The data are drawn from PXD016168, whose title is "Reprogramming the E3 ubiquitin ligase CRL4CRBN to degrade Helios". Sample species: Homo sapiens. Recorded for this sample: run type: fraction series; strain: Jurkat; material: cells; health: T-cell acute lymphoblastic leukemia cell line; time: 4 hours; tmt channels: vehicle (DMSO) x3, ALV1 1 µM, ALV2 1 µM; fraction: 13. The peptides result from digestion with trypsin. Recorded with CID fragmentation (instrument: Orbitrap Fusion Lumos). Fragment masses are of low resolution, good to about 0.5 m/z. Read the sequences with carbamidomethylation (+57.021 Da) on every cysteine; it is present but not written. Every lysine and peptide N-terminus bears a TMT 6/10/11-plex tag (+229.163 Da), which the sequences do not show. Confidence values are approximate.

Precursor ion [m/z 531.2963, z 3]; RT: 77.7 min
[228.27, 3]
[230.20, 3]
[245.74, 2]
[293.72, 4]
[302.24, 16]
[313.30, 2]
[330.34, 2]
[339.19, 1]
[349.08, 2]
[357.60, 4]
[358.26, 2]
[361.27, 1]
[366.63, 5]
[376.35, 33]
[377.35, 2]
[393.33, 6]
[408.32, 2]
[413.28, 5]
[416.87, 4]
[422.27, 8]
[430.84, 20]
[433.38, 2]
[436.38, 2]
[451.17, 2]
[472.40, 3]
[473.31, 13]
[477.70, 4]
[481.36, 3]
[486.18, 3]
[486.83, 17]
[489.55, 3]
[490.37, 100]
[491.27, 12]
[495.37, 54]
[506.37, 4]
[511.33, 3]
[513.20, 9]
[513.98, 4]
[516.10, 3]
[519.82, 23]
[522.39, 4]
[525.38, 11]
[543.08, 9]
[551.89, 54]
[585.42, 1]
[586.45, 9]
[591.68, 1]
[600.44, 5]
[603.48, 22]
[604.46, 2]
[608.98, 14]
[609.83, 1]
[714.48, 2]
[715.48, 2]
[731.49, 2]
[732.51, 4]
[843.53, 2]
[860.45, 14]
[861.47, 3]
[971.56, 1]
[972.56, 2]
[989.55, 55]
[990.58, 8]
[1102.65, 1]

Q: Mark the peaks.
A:
245.74 y2++
302.24 y3++
376.35 y1
377.35 y1 iso1
393.33 b1
413.28 y5-H2O++
422.27 y5++
430.84 b5++
472.40 y2-H2O
473.31 y2-NH3
490.37 y2
491.27 y2 iso1
495.37 b6++
506.37 b2
525.38 parent-H2O+++
543.08 b7-H2O++
551.89 b7++
586.45 y3-NH3
603.48 y3
604.46 y3 iso1
608.98 b8++
715.48 y4-NH3
732.51 y4
843.53 y5
860.45 b5
861.47 b5 iso1
989.55 b6
990.58 b6 iso1
1102.65 b7

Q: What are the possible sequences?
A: YIDQE[Dehydrated]ELNK, good, 85%; alternatively anything else, speculative, 15%